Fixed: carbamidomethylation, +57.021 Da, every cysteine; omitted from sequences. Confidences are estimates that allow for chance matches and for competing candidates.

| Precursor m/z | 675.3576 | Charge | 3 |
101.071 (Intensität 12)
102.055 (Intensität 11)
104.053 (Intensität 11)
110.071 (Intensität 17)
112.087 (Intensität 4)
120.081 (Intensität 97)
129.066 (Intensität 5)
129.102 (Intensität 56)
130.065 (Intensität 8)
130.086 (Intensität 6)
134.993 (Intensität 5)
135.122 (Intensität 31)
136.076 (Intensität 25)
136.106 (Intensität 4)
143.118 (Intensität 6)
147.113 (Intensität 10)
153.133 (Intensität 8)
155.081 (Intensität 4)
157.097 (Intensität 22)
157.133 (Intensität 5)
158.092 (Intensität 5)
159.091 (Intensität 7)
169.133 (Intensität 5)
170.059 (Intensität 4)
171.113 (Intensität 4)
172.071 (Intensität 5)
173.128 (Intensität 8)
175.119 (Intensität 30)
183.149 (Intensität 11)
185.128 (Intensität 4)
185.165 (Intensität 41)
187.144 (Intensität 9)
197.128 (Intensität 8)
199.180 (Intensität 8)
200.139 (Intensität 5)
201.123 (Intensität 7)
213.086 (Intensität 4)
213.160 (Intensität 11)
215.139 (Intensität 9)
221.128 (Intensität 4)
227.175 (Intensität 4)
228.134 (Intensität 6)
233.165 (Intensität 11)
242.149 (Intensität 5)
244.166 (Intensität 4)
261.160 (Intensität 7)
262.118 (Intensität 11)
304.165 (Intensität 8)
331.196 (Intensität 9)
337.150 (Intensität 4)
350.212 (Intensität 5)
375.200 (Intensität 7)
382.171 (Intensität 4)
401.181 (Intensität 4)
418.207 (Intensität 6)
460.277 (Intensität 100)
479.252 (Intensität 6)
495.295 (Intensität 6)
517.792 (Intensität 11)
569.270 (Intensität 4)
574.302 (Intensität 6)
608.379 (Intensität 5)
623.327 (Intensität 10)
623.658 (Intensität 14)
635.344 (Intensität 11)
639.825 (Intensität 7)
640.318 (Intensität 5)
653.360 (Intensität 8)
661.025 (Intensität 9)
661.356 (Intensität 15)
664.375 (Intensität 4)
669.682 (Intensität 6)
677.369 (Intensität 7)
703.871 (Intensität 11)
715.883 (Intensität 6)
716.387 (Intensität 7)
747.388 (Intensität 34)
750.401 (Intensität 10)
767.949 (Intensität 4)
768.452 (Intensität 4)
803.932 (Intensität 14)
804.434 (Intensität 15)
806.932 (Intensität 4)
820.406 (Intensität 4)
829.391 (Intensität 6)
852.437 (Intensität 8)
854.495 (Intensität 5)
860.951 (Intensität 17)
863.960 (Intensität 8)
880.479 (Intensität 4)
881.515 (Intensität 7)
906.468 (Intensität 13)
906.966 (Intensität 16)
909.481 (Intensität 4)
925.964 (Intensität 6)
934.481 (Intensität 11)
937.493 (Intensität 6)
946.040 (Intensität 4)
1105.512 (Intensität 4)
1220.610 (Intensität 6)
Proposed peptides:
#1 [Carbamyl]-LFNLSKEDDVRQYVVR (0.99)
Chemical formula: C89H142N26O28; Error: +1.1 ppm; Explained intensity: 55%; Bond coverage: 10 of 15
Fragment assignments: 101.071 (Imm-Q) | 102.055 (Imm-E) | 112.087 (Imm-R-NH3) | 120.081 (Imm-F) | 129.102 (a1) | 136.076 (Imm-Y) | 157.097 (b1) | 158.092 (y1-NH3) | 173.128 (internal LS-CO) | 175.119 (y1) | 200.139 (internal NL-CO) | 201.123 (internal LS) | 228.134 (internal NL) | 262.118 (internal FN) | 304.165 (b2) | 375.200 (internal FNL) | 401.181 (b3-NH3) | 418.207 (b3) | 460.277 (y7²⁺) | 517.792 (y8²⁺) | 574.302 (y14³⁺) | 623.327 (y15³⁺) | 623.658 (y15³⁺ 13C) | 639.825 (y10²⁺) | 664.375 (y5) | 669.682 (prec-NH3³⁺) | 703.871 (y11²⁺) | 747.388 (y12²⁺) | 803.932 (y13²⁺) | 804.434 (y13²⁺ 13C) | 852.437 (y14-NH3²⁺) | 860.951 (y14²⁺) | 925.964 (y15-NH3²⁺) | 934.481 (y15²⁺) | 1105.512 (b9)

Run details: organism=Homo sapiens. Proteomic profiling of the brain-metastatic breast cancer cell line 231-BR, looking for biomarkers and therapeutic targets of brain metastasis. The runs appear to be fractions or samples (S1-S4) with replicate injections. Protein cleavage by trypsin. The spectra were recorded with HCD fragmentation.